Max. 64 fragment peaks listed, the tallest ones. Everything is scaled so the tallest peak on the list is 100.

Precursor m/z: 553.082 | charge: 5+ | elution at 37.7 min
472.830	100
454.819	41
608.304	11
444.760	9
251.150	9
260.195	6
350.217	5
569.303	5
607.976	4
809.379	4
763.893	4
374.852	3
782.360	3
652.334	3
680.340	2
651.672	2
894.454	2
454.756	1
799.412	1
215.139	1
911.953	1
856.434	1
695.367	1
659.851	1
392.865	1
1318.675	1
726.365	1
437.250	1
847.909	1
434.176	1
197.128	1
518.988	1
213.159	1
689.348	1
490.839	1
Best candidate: IHVSDQEIQNAHASLDDTRLEELK
Est. probability: 99%
Modified residues: none
Calculated mass: 2760.3678 Da
Share of listed intensity explained: 21%
Bond coverage: 12 of 23
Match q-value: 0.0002
Neutral mass: 2760.374 Da
Residues the ladder does not order: I1-H2, D5-Q6, I8-Q9, S14-D17, T18-E22, L23-K24
What each peak is: 251.150: b2; 260.195: y2; 350.217: b3; 437.250: b4; 444.760: y7++; 651.672: y17+++; 659.851: y11++; 680.340: b6; 695.367: y12++; 763.893: y13++; 799.412: y14++; 809.379: b7; 856.434: y15++; 911.953: y16-NH3++; 1318.675: y11

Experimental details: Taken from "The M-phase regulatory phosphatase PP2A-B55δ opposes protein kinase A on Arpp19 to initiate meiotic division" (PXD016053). This sample is of Xenopus laevis origin. The study asks which phosphatase dephosphorylates Arpp19 at serine 109 to release Xenopus oocytes from prophase arrest in response to progesterone, and identifies PP2A-B55δ. Proteomic analysis by LC-MS/MS was used in support of this work. Digestion: trypsin. Mass spectrometer used: Q Exactive Plus.